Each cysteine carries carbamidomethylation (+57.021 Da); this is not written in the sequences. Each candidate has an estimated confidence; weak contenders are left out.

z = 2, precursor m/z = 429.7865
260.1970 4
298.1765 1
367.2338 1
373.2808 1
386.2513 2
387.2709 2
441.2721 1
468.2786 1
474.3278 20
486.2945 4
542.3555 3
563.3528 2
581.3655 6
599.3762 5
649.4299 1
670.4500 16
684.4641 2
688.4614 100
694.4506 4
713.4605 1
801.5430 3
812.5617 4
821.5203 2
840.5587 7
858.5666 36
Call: GLK[+86.0368]TLLK
Confidence in the match: good
Chemical formula: C40H75N9O11 | Calculated mass: 857.5586 Da | Share of listed intensity explained: 89% | Neutral mass: 857.558 Da
Assigned peaks: y2 at 260.1970; b3-H2O at 367.2338; y3 at 373.2808; b4-H2O at 468.2786; y4 at 474.3278; b4 at 486.2945; internal-LK[+86.0368]TL at 542.3555; b5-H2O at 581.3655; b5 at 599.3762; y5-H2O at 670.4500; y5 at 688.4614; b6-H2O at 694.4506; y6 at 801.5430; p at 858.5666

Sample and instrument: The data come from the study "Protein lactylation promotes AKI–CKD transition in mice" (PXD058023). Species sampled: Mus musculus. Experimental condition: material: kidney. Digest: trypsin. Source instrument: timsTOF Pro. Note that fragments of known charge are reported as if singly charged.